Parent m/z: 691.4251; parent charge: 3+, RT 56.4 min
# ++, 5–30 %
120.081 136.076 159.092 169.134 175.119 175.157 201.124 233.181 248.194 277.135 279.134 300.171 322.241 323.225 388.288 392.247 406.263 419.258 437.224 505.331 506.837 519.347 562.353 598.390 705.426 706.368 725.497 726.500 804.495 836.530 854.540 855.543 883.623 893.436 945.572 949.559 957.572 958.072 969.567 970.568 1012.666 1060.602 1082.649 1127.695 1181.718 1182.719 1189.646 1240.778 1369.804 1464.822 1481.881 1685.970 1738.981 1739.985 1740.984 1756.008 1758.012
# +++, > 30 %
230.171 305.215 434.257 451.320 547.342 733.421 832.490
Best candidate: (tmtpro)-ELWVIDEK(tmtpro)K(tmtpro) [99%]
Modifications: a TMTpro tag on the N-terminus, a TMTpro tag on K8 and a TMTpro tag on K9
Calculated monoisotopic mass: 2071.2499 Da
Error: +1.7 ppm
Cleavages seen: 8 of 8
From protein: Electron transfer flavoprotein-ubiquinone oxidoreductase, mitochondrial (Etfdh, Q6UPE1)
Protein positions: 276-284
Residues the ladder does not order: none
Labelled peaks: 159.092 -> imm W; 300.171 -> int(LW); 305.215 -> tag ion; 406.263 -> a1; 434.257 -> b1; 451.320 -> y1; 506.837 -> y3^2+; 519.347 -> a2; 547.342 -> b2; 562.353 -> int(EK(tmtpro)); 705.426 -> a3; 733.421 -> b3; 804.495 -> a4; 832.490 -> b4; 883.623 -> y2; 945.572 -> b5; 1012.666 -> y3; 1060.602 -> b6; 1127.695 -> y4; 1189.646 -> b7; 1240.778 -> y5

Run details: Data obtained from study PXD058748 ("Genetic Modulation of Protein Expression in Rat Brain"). Sampled organism(s): Rattus norvegicus. The sample: material: whole brain. The proteins were cleaved with trypsin. Instrument: Orbitrap Fusion (fragmentation by HCD).